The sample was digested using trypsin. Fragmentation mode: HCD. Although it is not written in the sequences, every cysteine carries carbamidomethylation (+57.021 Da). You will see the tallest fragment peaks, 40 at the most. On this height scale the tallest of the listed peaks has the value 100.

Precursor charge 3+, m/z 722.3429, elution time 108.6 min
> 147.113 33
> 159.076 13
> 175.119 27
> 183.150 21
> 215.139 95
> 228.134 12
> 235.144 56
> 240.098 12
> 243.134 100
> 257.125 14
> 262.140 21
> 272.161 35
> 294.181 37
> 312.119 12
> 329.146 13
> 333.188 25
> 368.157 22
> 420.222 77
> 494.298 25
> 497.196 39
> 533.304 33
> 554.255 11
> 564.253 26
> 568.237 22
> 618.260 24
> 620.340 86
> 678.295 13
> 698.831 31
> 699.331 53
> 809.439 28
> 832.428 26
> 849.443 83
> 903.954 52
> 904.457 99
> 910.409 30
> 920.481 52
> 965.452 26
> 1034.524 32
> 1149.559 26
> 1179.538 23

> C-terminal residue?
R, arginine.

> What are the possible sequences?
* EGAQEALGM[+15.9949]LDNAQTSISGTR (99%)

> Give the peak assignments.
mz,ion
620.340,y6
849.443,y8
420.222,y4
699.331,b7
920.481,y9
497.196,b5-H2O
533.304,y5
1034.524,y10
175.119,y1
1149.559,y11
333.188,y3
368.157,b4-H2O
568.237,b6-H2O
257.125,internal-GAQ
329.146,internal-AQE
159.076,a2
240.098,b3-H2O

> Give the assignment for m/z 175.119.
Ion: y1. m/z: 175.119. Corresponds to the last residue (R), charge 1+.

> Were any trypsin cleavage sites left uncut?
There are none.

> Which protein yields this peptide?
Flagellin (fliC5, Q6H8R3, Bdellovibrio bacteriovorus), residues 185 to 205.

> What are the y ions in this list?
y1, y3, y4, y5, y6, y8, y9, y10 and y11.